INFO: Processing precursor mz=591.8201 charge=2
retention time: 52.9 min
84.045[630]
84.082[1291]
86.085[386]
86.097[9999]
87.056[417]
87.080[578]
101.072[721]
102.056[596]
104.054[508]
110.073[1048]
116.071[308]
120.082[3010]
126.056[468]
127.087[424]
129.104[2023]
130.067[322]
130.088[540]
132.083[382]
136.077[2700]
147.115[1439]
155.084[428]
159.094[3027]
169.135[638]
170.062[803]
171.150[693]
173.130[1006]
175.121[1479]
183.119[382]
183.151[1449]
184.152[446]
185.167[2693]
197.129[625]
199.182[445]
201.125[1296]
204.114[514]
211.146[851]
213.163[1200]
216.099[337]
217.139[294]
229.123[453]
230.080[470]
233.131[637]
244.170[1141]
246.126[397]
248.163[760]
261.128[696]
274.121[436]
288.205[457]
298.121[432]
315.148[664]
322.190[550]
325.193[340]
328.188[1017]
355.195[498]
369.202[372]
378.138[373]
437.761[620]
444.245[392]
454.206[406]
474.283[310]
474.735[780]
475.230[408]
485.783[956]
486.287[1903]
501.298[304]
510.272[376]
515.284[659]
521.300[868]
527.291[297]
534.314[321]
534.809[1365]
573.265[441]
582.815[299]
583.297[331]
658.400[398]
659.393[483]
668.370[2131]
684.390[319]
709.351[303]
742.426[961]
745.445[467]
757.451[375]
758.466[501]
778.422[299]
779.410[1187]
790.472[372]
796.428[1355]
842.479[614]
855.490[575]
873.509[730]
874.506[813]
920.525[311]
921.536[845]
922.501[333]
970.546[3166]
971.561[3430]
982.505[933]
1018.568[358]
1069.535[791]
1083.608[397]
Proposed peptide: LSWQFSSVTK (0.98)
Precursor error: +14.8 ppm; Share of listed intensity explained: 38%; Bond coverage: 7 of 9; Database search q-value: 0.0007; Organism: Homo sapiens
Assignments:
84.045	imm(Q-NH3)
84.082	imm(K-NH3)
86.097	imm(L/I)
101.072	imm(Q)
120.082	imm(F)
129.104	y1-H2O
130.088	y1-NH3
147.115	y1
159.094	imm(W)
173.130	a2
201.125	b2
248.163	y2
369.202	b3-H2O
521.300	y5
582.815	prec-H2O 2+
583.297	prec-NH3 2+
668.370	y6
778.422	y7-H2O
779.410	y7-NH3
796.428	y7
982.505	y8
1069.535	y9

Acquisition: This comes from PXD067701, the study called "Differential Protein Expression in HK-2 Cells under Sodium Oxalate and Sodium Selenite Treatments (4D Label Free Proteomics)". The origin of the sample is Homo sapiens. Recorded for this sample: strain: HK-2; material: cells; treatment: sodium oxalate. The protein sample was treated with trypsin for digestion. The instrument in this experiment was Q Exactive; ions were fragmented by HCD.